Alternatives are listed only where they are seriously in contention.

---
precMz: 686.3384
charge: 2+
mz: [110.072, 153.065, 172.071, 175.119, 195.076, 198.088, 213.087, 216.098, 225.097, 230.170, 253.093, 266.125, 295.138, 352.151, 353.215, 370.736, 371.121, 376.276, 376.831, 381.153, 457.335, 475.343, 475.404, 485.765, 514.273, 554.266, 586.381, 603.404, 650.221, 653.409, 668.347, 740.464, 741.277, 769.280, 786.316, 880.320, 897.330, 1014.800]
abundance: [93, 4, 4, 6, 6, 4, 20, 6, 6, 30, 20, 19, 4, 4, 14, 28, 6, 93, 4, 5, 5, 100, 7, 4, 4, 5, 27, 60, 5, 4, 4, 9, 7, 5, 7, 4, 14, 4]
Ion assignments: 110.072 (Imm-H), 172.071 (internal-NG), 198.088 (internal-TN-H2O), 213.087 (b2-H2O+), 216.098 (internal-TN), 225.097 (internal-DH-CO), 230.170 (whole tag), 253.093 (internal-DH), 266.125 (internal-HQ), 376.276 (y1+), 381.153 (internal-DHQ), 457.335 (y2-H2O+), 475.343 (y2+), 485.765 (y6++), 514.273 (y7++), 586.381 (y3-NH3+), 603.404 (y3+), 740.464 (y4+), 741.277 (a7+), 769.280 (b7+), 880.320 (b8-NH3+), 897.330 (b8+)
Possible sequences:
#1 [Acetyl]-STNGDDHQVK[TMT6plex] (confidence 99%)
Modified residues: acetylation on the N-terminus and a TMT 6/10/11-plex tag on K10; Chemical formula: C53[13C]4H91N16[15N]O22; Calculated monoisotopic mass: 1370.6629 Da; Precursor error: -0.5 ppm; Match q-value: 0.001; Measured neutral mass: 1370.662 Da; Residues the ladder does not order: S1-N3

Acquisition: The biological source of the sample is Homo sapiens. Experimental condition: strain: HepaRG. The digestion used trypsin.